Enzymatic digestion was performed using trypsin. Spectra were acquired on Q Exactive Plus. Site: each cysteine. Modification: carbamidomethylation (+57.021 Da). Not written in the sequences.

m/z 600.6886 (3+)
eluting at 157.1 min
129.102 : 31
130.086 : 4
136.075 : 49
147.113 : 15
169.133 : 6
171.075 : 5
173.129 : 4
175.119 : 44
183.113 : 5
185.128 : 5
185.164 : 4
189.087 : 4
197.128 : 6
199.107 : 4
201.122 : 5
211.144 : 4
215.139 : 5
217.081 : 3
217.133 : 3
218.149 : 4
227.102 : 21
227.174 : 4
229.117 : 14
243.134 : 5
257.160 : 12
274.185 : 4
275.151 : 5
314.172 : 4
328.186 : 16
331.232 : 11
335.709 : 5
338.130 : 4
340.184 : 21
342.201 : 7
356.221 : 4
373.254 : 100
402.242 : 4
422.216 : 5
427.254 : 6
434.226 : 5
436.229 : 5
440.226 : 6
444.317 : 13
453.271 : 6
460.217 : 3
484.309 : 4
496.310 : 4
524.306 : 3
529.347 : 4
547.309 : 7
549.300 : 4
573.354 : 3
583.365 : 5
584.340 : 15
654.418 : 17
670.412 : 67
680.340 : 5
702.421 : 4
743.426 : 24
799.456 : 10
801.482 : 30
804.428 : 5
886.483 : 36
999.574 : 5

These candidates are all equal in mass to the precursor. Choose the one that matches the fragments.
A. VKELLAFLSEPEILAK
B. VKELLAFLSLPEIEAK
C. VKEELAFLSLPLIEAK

Choose A, VKELLAFLSEPEILAK. The matched b and y ions number 12 for A, 7 for B and 5 for C.

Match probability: 99%
Fragment ions:
147.113: y1
218.149: y2
331.232: y3
444.317: y4
573.354: y5
670.412: y6
335.709: y6 2+
799.456: y7
886.483: y8
999.574: y9
654.418: b6
801.482: b7
129.102: y1-H2O
130.086: y1-NH3
201.122: y2-NH3
211.144: b2-NH3
340.184: b3-NH3
453.271: b4-NH3
427.254: internal ELLA
484.309: internal KELL
524.306: internal PEILA